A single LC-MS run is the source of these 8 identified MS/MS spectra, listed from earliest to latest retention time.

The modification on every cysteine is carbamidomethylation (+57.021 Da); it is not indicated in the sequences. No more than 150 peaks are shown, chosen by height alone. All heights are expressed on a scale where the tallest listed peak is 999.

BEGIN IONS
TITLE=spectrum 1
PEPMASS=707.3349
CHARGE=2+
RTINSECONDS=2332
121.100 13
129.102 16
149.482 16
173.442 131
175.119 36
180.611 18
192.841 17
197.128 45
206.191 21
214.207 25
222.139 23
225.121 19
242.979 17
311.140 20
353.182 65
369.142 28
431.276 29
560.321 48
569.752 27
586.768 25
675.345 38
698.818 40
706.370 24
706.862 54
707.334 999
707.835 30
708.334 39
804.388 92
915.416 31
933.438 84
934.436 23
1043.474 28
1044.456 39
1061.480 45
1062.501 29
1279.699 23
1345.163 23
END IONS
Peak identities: 175.119 [y_1+ +R]; 431.276 [y_3+ +KQ]; 560.321 [y_4+ +E]; 675.345 [y_5+ +D]; 804.388 [y_6+ +E]; 933.438 [y_7+ +E]; 1061.480 [y_8+ +Q]; 225.121 [b_2+ +(-17.03)-QI]; 353.182 [b_3+ +Q]; 915.416 [y_7-H2O+]; 1043.474 [y_8-H2O+]; 1044.456 [y_8-NH3+]; 586.768 [y_9-NH3++]; 197.128 [a_2+]; 698.818 [precursor-NH3++]; 707.334 [precursor++]; 707.835 [precursor++ 13C]; 708.334 [precursor++ 13C2]; 934.436 [y_7+ 13C]
Best match: (-17.03)-QIQQEEDEKQR
Posterior probability: 99%
Modifications: cyclisation to pyroglutamate on the N-terminus | Molecular formula: C57H92N18O24 | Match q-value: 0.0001 | Measured neutral mass: 1412.655 Da

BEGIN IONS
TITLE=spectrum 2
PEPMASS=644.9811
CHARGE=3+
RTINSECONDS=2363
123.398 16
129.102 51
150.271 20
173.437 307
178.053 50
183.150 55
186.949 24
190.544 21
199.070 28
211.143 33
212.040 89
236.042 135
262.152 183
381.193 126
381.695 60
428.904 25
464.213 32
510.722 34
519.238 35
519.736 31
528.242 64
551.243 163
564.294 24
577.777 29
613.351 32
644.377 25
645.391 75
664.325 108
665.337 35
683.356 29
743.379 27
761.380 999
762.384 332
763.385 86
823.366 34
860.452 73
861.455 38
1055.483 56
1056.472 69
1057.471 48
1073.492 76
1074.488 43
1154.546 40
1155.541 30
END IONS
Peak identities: 262.152 [y_2+ +SR]; 464.213 [y_4+ +SD]; 551.243 [y_5+ +S]; 664.325 [y_6+ +L]; 761.380 [y_7+ +P]; 381.193 [y_7++]; 860.452 [y_8+ +V]; 683.356 [b_7+]; 1073.492 [b_11+]; 743.379 [y_7-H2O+]; 665.337 [b_7-H2O+]; 1055.483 [b_11-H2O+]; 1056.472 [b_11-NH3+]; 528.242 [b_11-H2O++]; 1154.546 [b_12-H2O+]; 577.777 [b_12-H2O++]; 183.150 [internal PL-CO]; 211.143 [internal PL]; 381.695 [y_7++ 13C]; 762.384 [y_7+ 13C]; 763.385 [y_7+ 13C2]; 861.455 [y_8+ 13C]; 1057.471 [b_11-NH3+ 13C]; 1074.488 [b_11+ 13C]; 1155.541 [b_12-H2O+ 13C]
Best match: QNKPAGSSSSEVPLSSDSR
Posterior probability: 90%
Modifications: none | Molecular formula: C77H129N25O33 | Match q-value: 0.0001 | Measured neutral mass: 1931.921 Da

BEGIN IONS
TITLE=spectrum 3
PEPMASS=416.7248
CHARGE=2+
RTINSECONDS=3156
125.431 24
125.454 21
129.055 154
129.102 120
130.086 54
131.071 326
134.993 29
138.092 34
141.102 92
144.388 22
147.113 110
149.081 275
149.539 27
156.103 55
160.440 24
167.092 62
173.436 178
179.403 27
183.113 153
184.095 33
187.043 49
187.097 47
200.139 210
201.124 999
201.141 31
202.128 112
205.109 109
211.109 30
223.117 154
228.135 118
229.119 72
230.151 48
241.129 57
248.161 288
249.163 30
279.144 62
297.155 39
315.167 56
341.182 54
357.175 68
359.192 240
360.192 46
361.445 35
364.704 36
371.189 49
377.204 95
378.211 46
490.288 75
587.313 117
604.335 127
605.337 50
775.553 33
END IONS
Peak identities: 147.113 [y_1+ +K]; 248.161 [y_2+ +T]; 377.204 [y_3+ +E]; 490.288 [y_4+ +I]; 604.335 [y_5+ +N]; 229.119 [b_2+ +DL]; 129.102 [y_1-H2O+]; 130.086 [y_1-NH3+]; 230.151 [y_2-H2O+]; 359.192 [y_3-H2O+]; 211.109 [b_2-H2O+]; 201.124 [a_2+]; 315.167 [a_3+]; 200.139 [internal LN-CO]; 228.135 [internal LN]; 357.175 [internal NIE]; 201.141 [internal LN-CO 13C]; 202.128 [a_2+ 13C]; 249.163 [y_2+ 13C]; 360.192 [y_3-H2O+ 13C]; 378.211 [y_3+ 13C]; 605.337 [y_5+ 13C]
Best match: DLNIETK
Posterior probability: 99%
Modifications: none | Molecular formula: C35H61N9O14 | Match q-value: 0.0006 | Measured neutral mass: 831.435 Da

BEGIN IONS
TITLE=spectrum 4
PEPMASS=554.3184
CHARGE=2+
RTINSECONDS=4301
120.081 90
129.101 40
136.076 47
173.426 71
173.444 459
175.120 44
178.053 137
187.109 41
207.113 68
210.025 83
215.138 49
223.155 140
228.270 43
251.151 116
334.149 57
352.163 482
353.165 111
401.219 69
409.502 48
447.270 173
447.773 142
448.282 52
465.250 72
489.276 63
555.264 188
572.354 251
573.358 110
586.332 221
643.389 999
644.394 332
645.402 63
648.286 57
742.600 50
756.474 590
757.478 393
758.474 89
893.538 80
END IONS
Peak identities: 175.120 [y_1+ +R]; 572.354 [y_6+]; 643.389 [y_7+ +A]; 756.474 [y_8+ +L]; 893.538 [y_9+ +H]; 447.270 [y_9++]; 352.163 [b_3+ +DVH]; 465.250 [b_4+ +L]; 334.149 [b_3-H2O+]; 187.109 [a_2+]; 223.155 [internal HL-CO]; 251.151 [internal HL]; 353.165 [b_3+ 13C]; 447.773 [y_9++ 13C]; 573.358 [y_6+ 13C]; 644.394 [y_7+ 13C]; 645.402 [y_7+ 13C2]; 757.478 [y_8+ 13C]
Best match: DVHLAGALVGR
Posterior probability: 99%
Modifications: none | Molecular formula: C48H82N16O14 | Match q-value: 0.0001 | Measured neutral mass: 1106.622 Da

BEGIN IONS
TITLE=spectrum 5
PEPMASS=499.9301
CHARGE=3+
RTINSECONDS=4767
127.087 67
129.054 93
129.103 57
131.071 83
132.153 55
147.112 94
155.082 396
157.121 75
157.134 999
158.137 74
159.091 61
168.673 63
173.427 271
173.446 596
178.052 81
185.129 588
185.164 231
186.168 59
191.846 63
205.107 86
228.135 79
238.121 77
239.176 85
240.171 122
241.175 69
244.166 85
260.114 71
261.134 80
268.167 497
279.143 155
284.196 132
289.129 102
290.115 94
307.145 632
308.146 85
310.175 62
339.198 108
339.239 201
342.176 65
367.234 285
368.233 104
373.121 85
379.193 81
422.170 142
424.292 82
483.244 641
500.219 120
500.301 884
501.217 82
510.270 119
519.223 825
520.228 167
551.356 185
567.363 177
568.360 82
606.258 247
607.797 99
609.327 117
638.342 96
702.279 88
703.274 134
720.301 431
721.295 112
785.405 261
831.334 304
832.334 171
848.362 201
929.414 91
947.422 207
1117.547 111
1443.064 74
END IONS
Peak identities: 147.112 [y_1+ +K]; 307.145 [y_2+ +C]; 422.170 [y_3+ +D]; 519.223 [y_4+ +P]; 260.114 [y_4++]; 606.258 [y_5+ +S]; 720.301 [y_6+ +N]; 848.362 [y_7+ +Q]; 947.422 [y_8+ +V]; 1117.547 [y_10+ +GI]; 607.797 [y_11++ +P]; 185.129 [b_2+ +AI]; 284.196 [b_3+ +V]; 551.356 [b_6+ +PGI]; 129.103 [y_1-H2O+]; 290.115 [y_2-NH3+]; 501.217 [y_4-H2O+]; 702.279 [y_6-H2O+]; 703.274 [y_6-NH3+]; 831.334 [y_7-NH3+]; 929.414 [y_8-H2O+]; 157.134 [a_2+]; 127.087 [internal PG-CO]; 155.082 [internal PG]; 228.135 [internal VQ]; 268.167 [internal PGI]; 342.176 [internal VQN]; 367.234 [internal IVPG]; 373.121 [internal PDC]; 158.137 [a_2+ 13C]; 308.146 [y_2+ 13C]; 520.228 [y_4+ 13C]; 832.334 [y_7-NH3+ 13C]
Best match: AIVPGIVQNSPDCK
Posterior probability: 99%
Modifications: only the fixed ones | Molecular formula: C64H108N18O21S | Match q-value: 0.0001 | Measured neutral mass: 1496.768 Da

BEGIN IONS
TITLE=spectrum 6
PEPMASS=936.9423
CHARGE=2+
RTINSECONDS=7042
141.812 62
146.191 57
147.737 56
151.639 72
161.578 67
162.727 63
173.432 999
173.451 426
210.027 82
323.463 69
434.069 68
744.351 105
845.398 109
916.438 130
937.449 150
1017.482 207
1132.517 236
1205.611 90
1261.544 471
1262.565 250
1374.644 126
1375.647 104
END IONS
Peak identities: 744.351 [y_5+]; 845.398 [y_6+ +T]; 916.438 [y_7+ +A]; 1017.482 [y_8+ +T]; 1132.517 [y_9+ +D]; 1261.544 [y_10+ +E]
Best match: LNSVTPEDTATYFCVR
Posterior probability: 90%
Modifications: only the fixed ones | Molecular formula: C81H125N21O28S | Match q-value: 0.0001 | Measured neutral mass: 1871.870 Da

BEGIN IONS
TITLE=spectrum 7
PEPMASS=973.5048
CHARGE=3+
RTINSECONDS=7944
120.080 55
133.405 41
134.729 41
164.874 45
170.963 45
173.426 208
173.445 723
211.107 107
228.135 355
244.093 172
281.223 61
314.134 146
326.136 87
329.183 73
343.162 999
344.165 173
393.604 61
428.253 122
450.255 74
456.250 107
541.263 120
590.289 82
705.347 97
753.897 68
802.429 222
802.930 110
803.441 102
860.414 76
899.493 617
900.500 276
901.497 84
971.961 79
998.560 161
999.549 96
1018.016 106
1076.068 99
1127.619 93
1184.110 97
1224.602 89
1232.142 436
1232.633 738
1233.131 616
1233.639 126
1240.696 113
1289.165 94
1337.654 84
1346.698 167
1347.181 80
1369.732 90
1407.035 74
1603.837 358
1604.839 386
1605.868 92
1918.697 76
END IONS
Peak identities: 590.289 [y_5+]; 802.429 [y_7+ +VL]; 899.493 [y_8+ +P]; 450.255 [y_8++]; 998.560 [y_9+ +V]; 1127.619 [y_10+ +E]; 1240.696 [y_11+ +L]; 1369.732 [y_12+ +E]; 753.897 [y_13++ +H]; 1603.837 [y_14+ +P]; 1232.142 [y_22++]; 228.135 [b_2+ +VQ]; 343.162 [b_3+ +D]; 456.250 [b_4+ +L]; 1337.654 [y_24-NH3++]; 211.107 [b_2-NH3+]; 326.136 [b_3-NH3+]; 428.253 [a_4+]; 244.093 [internal QD]; 314.134 [internal PTD]; 329.183 [internal VQT]; 541.263 [internal PTDVQ]; 120.080 [immonium F]; 344.165 [b_3+ 13C]; 900.500 [y_8+ 13C]; 901.497 [y_8+ 13C2]; 1604.839 [y_14+ 13C]
Best match: VQDLPTDVQTAFPHELEVPVLSEAQR
Posterior probability: 90%
Modifications: none | Molecular formula: C129H204N34O43 | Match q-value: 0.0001 | Measured neutral mass: 2917.493 Da

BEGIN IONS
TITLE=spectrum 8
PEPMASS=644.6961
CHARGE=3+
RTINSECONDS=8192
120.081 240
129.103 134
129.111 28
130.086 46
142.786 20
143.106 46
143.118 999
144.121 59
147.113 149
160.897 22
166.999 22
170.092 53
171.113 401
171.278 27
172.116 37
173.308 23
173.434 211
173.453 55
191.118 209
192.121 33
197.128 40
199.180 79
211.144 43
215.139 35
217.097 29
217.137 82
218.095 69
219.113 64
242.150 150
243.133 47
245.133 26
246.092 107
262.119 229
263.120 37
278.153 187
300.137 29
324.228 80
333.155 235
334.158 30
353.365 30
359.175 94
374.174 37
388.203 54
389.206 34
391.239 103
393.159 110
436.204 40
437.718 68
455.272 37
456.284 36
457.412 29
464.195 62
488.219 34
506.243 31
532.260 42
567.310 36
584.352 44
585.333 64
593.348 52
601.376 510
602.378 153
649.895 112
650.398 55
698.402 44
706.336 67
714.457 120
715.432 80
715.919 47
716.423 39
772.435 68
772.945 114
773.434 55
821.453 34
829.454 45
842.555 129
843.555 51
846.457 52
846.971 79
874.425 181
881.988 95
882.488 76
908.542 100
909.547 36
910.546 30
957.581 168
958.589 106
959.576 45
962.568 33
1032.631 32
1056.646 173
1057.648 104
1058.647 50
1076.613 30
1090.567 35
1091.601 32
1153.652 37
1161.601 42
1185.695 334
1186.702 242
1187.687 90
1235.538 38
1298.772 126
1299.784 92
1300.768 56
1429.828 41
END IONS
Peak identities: 147.113 [y_1+ +K]; 278.153 [y_2+ +M]; 391.239 [y_3+ +L]; 601.376 [y_5+ +PL]; 714.457 [y_6+ +L]; 842.555 [y_7+ +K]; 957.581 [y_8+ +D]; 1056.646 [y_9+ +V]; 1185.695 [y_10+ +E]; 593.348 [y_10++]; 1298.772 [y_11+ +I]; 649.895 [y_11++]; 1429.828 [y_12+ +M]; 772.435 [y_13++ +N]; 171.113 [b_2+ +GL]; 242.150 [b_3+ +A]; 129.103 [y_1-H2O+]; 130.086 [y_1-NH3+]; 584.352 [y_5-NH3+]; 143.118 [a_2+]; 191.118 [internal AF-CO]; 211.144 [internal LP]; 215.139 [internal IE-CO]; 217.137 [internal MI-CO]; 218.095 [internal NM-CO]; 219.113 [internal AF]; 243.133 [internal IE]; 245.133 [internal MI]; 246.092 [internal NM]; 262.119 [internal FN]; 324.228 [internal LPL]; 333.155 [internal AFN]; 359.175 [internal NMI]; 374.174 [internal MIE]; 393.159 [internal FNM]; 455.272 [internal PLLM]; 456.284 [internal VDKL]; 464.195 [internal AFNM]; 488.219 [internal NMIE]; 506.243 [internal FNMI]; 120.081 [immonium F]; 144.121 [a_2+ 13C]; 172.116 [b_2+ 13C]; 192.121 [internal AF-CO 13C]; 263.120 [internal FN 13C]; 334.158 [internal AFN 13C]; 602.378 [y_5+ 13C]; 650.398 [y_11++ 13C]; 843.555 [y_7+ 13C]; 958.589 [y_8+ 13C]; 1057.648 [y_9+ 13C]; 1058.647 [y_9+ 13C2]; 1186.702 [y_10+ 13C]; 1299.784 [y_11+ 13C]
Best match: GLAFNMIEVDKLPLLMK
Posterior probability: 99%
Modifications: none | Molecular formula: C89H150N20O23S2 | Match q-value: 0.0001 | Measured neutral mass: 1931.066 Da

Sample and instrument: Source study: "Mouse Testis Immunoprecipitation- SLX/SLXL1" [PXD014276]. In terms of species, the sample is from Mus musculus. Immunoprecipitation of SLX/SLXL1 from mouse testis lysate followed by mass spectrometry. Testes from wild type, Slx knockout, Slxl1 knockout and double knockout males were compared to identify interacting proteins. Testis lysate IP with SLX/SLXL1 antibody on protein A Dynabeads, on-bead trypsin digestion, C18 desalting, nano LC (C18 50 cm, 180 min gradient), Orbitrap Fusion, data-dependent CID. Sample details: material: testis lysate; treatment: SLX/SLXL1 antibody immunoprecipitation. Digest: trypsin. Fragmented using HCD.